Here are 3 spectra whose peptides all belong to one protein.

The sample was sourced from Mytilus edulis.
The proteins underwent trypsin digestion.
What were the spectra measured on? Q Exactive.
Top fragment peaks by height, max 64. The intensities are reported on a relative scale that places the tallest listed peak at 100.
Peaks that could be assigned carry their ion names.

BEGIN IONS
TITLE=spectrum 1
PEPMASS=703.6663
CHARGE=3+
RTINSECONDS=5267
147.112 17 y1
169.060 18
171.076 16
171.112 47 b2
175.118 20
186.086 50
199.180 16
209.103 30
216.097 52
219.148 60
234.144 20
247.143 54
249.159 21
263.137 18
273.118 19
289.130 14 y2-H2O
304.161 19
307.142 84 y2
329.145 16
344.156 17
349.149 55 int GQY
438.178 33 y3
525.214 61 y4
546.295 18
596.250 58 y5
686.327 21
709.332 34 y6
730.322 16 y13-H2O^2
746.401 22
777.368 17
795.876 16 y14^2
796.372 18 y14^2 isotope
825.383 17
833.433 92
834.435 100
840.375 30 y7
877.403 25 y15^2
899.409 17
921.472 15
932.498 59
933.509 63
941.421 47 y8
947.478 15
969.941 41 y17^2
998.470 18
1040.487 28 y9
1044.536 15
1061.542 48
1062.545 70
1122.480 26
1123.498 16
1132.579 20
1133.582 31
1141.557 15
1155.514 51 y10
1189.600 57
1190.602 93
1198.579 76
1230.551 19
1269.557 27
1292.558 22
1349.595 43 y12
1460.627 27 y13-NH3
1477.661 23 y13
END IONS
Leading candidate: AVGQYIQGHDVTMLASMC(cam)K (high)

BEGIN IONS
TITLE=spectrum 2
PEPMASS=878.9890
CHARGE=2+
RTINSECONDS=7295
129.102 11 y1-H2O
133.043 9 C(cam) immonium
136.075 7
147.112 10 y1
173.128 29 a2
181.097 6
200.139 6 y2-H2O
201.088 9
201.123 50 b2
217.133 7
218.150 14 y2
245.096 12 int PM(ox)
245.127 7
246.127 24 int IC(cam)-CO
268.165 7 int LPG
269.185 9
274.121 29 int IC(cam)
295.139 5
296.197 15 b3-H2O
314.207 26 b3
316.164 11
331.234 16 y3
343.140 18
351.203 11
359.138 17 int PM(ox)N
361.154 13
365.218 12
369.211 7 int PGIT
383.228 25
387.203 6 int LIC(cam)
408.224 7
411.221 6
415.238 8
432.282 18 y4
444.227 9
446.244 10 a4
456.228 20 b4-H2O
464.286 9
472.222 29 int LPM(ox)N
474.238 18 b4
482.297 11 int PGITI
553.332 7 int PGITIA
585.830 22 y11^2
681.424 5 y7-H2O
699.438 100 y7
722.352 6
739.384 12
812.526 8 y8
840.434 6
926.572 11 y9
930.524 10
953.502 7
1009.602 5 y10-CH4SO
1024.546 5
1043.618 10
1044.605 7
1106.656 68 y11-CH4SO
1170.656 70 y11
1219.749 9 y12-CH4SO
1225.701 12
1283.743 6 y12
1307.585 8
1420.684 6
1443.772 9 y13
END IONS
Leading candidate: SLIC(cam)LPM(ox)NLPGITIAK (high)

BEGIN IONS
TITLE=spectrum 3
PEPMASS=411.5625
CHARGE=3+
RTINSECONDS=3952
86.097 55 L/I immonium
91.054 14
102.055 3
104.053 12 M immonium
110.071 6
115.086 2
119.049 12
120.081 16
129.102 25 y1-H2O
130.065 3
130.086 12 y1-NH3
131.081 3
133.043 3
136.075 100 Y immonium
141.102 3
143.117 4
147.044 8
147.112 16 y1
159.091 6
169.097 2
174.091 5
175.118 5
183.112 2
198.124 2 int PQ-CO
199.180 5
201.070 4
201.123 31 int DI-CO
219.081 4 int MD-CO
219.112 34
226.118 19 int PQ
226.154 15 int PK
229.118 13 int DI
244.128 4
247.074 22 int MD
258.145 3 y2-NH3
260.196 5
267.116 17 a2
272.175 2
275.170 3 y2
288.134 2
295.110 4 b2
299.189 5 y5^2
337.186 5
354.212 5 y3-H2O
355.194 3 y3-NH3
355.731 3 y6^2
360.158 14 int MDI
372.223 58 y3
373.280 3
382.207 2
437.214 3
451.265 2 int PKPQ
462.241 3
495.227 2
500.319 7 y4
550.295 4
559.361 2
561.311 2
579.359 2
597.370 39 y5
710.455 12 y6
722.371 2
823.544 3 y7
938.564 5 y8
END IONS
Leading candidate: YMDILPKPQK (high)

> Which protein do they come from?
AtuD (MEDL_7309, A0A8S3Q7W6).

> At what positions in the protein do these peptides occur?
SLICLPMNLPGITIAK (218-233), AVGQYIQGHDVTMLASMCK (338-356), YMDILPKPQK (412-421).

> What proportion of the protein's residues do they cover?
The sequence coverage is 45 of 423 residues, equal to 11%.